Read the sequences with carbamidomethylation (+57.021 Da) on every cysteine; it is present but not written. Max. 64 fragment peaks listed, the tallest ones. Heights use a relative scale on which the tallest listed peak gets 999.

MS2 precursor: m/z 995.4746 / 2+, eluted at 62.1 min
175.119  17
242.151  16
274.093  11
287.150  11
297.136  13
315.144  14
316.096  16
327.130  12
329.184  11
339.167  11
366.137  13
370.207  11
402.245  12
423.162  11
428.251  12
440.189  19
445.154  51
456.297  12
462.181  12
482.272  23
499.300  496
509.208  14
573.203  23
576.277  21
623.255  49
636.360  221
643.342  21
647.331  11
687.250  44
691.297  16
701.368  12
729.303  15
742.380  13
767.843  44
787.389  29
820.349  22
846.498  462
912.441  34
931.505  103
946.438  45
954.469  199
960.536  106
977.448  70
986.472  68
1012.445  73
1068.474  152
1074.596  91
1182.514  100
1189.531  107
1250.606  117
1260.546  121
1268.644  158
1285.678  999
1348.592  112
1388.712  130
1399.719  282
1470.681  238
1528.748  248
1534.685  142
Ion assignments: y1 +R = 175.119, y3 +NL = 402.245, y4 +P = 499.300, y5 +H = 636.360, y7 +PI = 846.498, y8 +N = 960.536, y9 +N = 1074.596, y11 +PN = 1285.678, y11^2+ = 643.342, y12 +N = 1399.719, y13 +E = 1528.748, b2 +QW = 315.144, b3 +M(ox) = 462.181, y4-NH3 = 482.272, y11-NH3 = 1268.644, b2-H2O = 297.136, b3-NH3 = 445.154, b5-H2O = 687.250, a2 = 287.150, precursor-H2O^2+ = 986.472, internal-NPNN = 440.189
What it could be:
1. QWM(ox)ENPNNNPIHPNLR (confidence 0.99)
Mods: oxidation on M3 | Precursor mass error: +3.6 ppm | Share of listed intensity explained: 61% | Backbone bonds with an ion: 11 of 15 | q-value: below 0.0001 | Species: Homo sapiens | Order not fixed by the main ion series: Q1-W2, P6-N7, P10-I11, N14-L15

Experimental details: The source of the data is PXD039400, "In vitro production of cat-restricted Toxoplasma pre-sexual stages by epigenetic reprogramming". The study covers Homo sapiens and Toxoplasma gondii RH. Sample conditions: strain: RH AP2XII-1 mAID / AP2XI-2 mAID; material: infected human foreskin fibroblast cells; genotype: AP2XII-1 and AP2XI-2 conditional double knockdown (auxin-inducible degron); treatment: indole-3-acetic acid (AP2 depletion); time: 48 h; medium: DMEM with 10% fetal bovine serum. Digestion was done with trypsin. MS/MS acquired on Q Exactive HF.